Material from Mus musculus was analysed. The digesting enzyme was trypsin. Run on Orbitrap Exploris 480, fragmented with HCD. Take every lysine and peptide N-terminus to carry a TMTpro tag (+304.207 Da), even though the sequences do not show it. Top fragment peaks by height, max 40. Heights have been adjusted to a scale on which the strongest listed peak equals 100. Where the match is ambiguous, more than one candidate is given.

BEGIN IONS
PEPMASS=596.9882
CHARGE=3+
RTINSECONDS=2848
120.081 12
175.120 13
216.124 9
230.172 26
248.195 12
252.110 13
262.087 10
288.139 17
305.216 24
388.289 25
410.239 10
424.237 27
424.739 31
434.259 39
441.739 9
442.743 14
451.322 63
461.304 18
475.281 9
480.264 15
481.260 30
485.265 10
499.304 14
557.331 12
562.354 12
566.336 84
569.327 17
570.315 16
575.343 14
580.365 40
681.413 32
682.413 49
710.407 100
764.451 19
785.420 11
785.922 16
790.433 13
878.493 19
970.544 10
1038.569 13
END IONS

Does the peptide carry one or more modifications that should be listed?
Yes, it has oxidation on M6.

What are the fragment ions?
451.32 y1 +K, 580.37 y2 +E, 681.41 y3 +T, 434.26 b1 +E, 710.41 b3 +YL, 424.24 b4²⁺ +H, 481.26 b5²⁺ +N, 562.35 y2-H2O, 764.45 y4-CH4SO, 878.49 y5-CH4SO, 569.33 a2, 682.41 a3, 252.11 internal-HN, 262.09 internal-NM[Oxidation], 305.22 tag ion

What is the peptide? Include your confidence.
EYLHNM[Oxidation]TEK
How sure: firm